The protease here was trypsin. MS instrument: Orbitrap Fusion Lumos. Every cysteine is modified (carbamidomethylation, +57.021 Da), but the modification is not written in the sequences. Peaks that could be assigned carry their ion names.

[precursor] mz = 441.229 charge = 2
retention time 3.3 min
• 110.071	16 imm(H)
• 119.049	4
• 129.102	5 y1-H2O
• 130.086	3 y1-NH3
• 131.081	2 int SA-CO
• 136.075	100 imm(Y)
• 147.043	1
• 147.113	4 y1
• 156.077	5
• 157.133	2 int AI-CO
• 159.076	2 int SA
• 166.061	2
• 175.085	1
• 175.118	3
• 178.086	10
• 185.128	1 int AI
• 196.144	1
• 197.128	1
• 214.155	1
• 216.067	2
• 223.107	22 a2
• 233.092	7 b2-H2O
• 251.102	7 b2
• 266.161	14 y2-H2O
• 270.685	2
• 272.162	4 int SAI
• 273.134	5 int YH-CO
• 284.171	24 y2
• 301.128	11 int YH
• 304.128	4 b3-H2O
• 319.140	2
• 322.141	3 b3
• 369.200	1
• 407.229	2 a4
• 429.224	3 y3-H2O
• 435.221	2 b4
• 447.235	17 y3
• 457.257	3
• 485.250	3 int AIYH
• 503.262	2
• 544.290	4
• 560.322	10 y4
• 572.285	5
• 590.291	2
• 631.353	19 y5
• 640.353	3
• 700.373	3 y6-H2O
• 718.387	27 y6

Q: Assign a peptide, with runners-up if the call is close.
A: YSAIYHK, very strong

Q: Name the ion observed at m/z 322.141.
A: Identity of m/z 322.141: b3 - the first 3 residues (YSA), charge 1+.

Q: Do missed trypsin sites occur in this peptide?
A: No missed sites.